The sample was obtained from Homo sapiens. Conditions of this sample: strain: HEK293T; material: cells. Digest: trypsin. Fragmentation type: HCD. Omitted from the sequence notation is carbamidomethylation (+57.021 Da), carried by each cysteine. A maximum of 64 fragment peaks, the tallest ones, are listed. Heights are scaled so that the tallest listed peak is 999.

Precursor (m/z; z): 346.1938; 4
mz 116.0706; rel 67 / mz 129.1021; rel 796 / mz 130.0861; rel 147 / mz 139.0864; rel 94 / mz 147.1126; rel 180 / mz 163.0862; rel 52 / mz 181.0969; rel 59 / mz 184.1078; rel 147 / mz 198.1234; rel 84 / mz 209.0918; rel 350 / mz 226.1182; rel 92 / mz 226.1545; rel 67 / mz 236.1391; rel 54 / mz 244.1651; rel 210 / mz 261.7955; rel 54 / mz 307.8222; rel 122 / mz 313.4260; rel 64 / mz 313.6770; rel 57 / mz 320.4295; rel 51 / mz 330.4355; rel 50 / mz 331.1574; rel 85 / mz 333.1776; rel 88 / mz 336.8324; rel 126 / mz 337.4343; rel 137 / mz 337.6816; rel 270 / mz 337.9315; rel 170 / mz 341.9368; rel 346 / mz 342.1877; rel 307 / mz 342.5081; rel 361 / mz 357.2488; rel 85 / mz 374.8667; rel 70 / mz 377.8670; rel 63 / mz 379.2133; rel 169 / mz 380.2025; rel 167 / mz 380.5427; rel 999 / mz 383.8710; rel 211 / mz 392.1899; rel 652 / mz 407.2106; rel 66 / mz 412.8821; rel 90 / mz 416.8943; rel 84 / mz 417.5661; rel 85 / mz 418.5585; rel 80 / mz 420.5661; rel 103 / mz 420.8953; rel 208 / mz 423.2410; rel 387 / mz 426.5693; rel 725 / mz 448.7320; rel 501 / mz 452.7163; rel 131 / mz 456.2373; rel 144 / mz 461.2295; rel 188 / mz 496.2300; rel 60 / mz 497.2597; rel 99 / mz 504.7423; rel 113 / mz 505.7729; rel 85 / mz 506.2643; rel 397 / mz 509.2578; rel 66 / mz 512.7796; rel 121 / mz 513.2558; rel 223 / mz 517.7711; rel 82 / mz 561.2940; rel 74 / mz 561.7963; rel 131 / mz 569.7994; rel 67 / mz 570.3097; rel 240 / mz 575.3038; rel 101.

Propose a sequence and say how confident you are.
NKPREERDLPK (confidence 0.98)

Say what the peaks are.
  129.1021 y1-H2O
  130.0861 y1-NH3
  147.1126 y1
  226.1182 b2-NH3
  226.1545 y2-H2O
  244.1651 y2
  341.9368 precursor-NH3^4+
  342.1877 precursor-NH3^4+ 13C
  342.5081 b8^3+
  357.2488 y3
  379.2133 y6^2+
  380.2025 b9^3+
  380.5427 y9^3+
  423.2410 y10^3+
  504.7423 b8-NH3^2+
  512.7796 y8-H2O^2+
  513.2558 b8^2+
  561.7963 y9-NH3^2+
  569.7994 b9^2+
  570.3097 y9^2+

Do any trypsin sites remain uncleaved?
Yes, 2: after R4 and R7.

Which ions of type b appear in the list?
b8 and b9.

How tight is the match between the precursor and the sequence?
theoretical_mz=346.1941; error=-0.9 ppm.

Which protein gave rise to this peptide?
E3 ubiquitin-protein ligase RBBP6 (RBBP6, Q7Z6E9), residues 1513 to 1523.